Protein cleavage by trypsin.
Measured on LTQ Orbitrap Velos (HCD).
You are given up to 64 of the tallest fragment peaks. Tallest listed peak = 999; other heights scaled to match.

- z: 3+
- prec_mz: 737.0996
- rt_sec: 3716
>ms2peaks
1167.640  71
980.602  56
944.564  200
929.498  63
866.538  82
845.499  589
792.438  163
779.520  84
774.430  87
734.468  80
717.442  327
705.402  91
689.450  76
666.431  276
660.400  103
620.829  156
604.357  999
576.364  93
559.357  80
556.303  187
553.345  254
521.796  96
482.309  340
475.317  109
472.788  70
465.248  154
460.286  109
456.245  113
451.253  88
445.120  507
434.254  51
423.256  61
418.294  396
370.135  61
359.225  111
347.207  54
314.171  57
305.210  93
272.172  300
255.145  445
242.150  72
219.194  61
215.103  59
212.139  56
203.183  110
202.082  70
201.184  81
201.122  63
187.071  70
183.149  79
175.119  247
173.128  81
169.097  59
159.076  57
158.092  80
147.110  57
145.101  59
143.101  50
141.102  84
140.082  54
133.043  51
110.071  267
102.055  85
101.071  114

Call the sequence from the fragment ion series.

The precursor has m/z 737.0996 and charge 3+, which gives a neutral mass of 2208.277 Da.

y ladder, read from the C-terminal end, beginning with water plus a proton (19.018):
y1 175.119: +156.101 = R
y2 272.172: +97.053 = P
y4 482.309: +210.137 = maybe L/I + P; order not shown
y5 553.345: +71.036 = A
y6 666.431: +113.086 = L/I
y7 779.520: +113.089 = L/I
y8 866.538: +87.018 = S
Intact peptide (MH+) less the final y ion: 1342.75 = a gap, left open

Start at 1.007 (a proton) and follow the b series from the N-terminus:
b1 418.294: +417.287 = L/I with the terminal +304.21
b2 475.317: +57.023 = G
b3 604.357: +129.040 = E
b4 717.442: +113.085 = L/I
b5 845.499: +128.057 = Q
b6 944.564: +99.065 = V

Between the cleavages of b 944.564 and y 866.538, by the precursor mass: 399.19 = a gap, left open

Partial sequence: [+304.2054]-LGELQV(399.19 Da)SLLA(210.137 Da)PR. Leu and Ile weigh the same, so both are written L.

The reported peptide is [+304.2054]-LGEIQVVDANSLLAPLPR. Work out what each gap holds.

399.19 Da is VDAN, whose residues add up to 399.175.
210.137 Da is PL, whose residues add up to 210.137.
Calculated mass 2208.278 Da; observed 2208.277 Da.

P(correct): 0.99
Matched peaks: 101.071 [imm(Q)] | 102.055 [imm(E)] | 141.102 [int AP-CO] | 158.092 [y1-NH3] | 159.076 [int GE-CO] | 169.097 [int AP] | 173.128 [int SL-CO] | 175.119 [y1] | 187.071 [int GE] | 201.122 [int SL] | 202.082 [int NS] | 215.103 [int VD] | 242.150 [int IQ] | 255.145 [y2-NH3] | 272.172 [y2] | 305.210 [tag ion] | 314.171 [int VVD] | 418.294 [b1] | 475.317 [b2] | 482.309 [y4] | 553.345 [y5] | 576.364 [a3] | 604.357 [b3] | 666.431 [y6] | 689.450 [a4] | 717.442 [b4] | 779.520 [y7] | 845.499 [b5] | 866.538 [y8] | 944.564 [b6] | 980.602 [y9]